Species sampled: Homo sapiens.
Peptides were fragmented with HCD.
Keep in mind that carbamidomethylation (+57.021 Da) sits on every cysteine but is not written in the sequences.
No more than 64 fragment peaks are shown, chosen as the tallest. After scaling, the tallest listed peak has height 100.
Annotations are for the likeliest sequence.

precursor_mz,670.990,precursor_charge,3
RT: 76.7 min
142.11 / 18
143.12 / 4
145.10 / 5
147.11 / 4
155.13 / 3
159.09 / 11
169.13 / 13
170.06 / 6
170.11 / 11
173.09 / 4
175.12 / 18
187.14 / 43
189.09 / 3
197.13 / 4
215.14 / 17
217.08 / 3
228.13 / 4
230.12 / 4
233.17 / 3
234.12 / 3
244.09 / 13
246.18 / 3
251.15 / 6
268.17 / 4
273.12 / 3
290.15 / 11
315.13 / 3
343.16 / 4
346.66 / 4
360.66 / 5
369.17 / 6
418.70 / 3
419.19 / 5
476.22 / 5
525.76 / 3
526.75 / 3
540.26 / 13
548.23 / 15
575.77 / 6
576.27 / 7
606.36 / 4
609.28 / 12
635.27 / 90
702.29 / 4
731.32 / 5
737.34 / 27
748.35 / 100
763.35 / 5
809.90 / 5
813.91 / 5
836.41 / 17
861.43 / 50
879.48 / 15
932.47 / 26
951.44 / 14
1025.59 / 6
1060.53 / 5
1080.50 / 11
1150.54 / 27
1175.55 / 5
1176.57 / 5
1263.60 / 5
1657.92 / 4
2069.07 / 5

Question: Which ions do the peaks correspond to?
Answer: 175.12 = y1; 290.15 = y2; 419.19 = y3; 548.23 = y4; 635.27 = y5; 748.35 = y6; 861.43 = y7; 932.47 = y8; 1060.53 = y9; 1175.55 = y10; 251.15 = b2; 609.28 = b5; 737.34 = b6; 369.17 = b6²⁺; 836.41 = b7; 418.70 = b7²⁺; 951.44 = b8; 476.22 = b8²⁺; 540.26 = b9²⁺; 1150.54 = b10; 575.77 = b10²⁺; 1263.60 = b11; 273.12 = y2-NH3; 731.32 = y6-NH3; 360.66 = b6-NH3²⁺; 189.09 = int SE-CO; 217.08 = int SE; 228.13 = int QV; 244.09 = int DQ; 315.13 = int DQA; 343.16 = int QVD; 159.09 = imm. W; 576.27 = b10²⁺ 13C

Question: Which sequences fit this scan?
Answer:
1) LHN[Deamidated]GWQVDQAILSEEDR - high, 99%

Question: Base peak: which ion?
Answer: m/z 748.35 corresponds to y6, i.e. the last 6 residues (LSEEDR), charge 1+.

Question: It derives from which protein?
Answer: Thioredoxin-like protein 4A (TXNL4A, P83876), residues 8 to 24.

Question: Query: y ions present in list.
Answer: y1, y2, y3, y4, y5, y6, y7, y8, y9 and y10.

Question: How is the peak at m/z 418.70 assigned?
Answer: For m/z 418.70, the assignment is b7²⁺: the first 7 residues (LHNGWQV), charge 2+.